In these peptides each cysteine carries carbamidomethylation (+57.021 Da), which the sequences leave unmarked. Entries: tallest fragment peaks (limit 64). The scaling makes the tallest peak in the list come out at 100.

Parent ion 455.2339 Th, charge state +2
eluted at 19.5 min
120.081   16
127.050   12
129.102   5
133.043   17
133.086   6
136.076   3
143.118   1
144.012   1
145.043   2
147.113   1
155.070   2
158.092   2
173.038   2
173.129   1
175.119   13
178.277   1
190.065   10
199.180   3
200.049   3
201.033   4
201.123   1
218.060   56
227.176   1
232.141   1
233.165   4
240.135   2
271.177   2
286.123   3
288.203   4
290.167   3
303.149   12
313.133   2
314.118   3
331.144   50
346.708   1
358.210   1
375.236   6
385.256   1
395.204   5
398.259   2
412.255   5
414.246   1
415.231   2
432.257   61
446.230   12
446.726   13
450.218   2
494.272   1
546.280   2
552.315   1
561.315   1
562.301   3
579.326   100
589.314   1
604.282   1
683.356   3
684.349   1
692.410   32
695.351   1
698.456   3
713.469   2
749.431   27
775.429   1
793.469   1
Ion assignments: F immonium at 120.081, a1 at 133.043, y1-NH3 at 158.092, internal-SL-CO at 173.129, y1 at 175.119, a2 at 190.065, b2-H2O at 200.049, internal-SL at 201.123, b2 at 218.060, y2-NH3 at 271.177, y2 at 288.203, y5 2+ at 290.167, a3 at 303.149, b3-H2O at 313.133, b3 at 331.144, y6 2+ at 346.708, y3-NH3 at 358.210, y3 at 375.236, y4-H2O at 414.246, y4-NH3 at 415.231, y4 at 432.257, p-H2O 2+ at 446.230, p-NH3 2+ at 446.726, y5-H2O at 561.315, y5-NH3 at 562.301, y5 at 579.326, y6 at 692.410, y7 at 749.431
Leading candidate: CGLFGSLR
Confidence: confident, 99%
Chemical formula: C39H64N12O11S | Calculated monoisotopic mass: 908.4538 Da | Mass error: -0.6 ppm | Backbone bonds with an ion: 7 of 7 | Protein's organism: Mus musculus | Measured neutral mass: 908.453 Da | Residues whose order the peaks leave open: none

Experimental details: organism=Mus musculus. The sample: material: chromatoid body from testis; genotype: control (Smg6 floxed, Ngn3-Cre negative); extract: DDX4 immunoprecipitation (chromatoid body isolation). The enzyme used for digestion was trypsin. Fragmentation was carried out by HCD, with LTQ Orbitrap Elite as the instrument.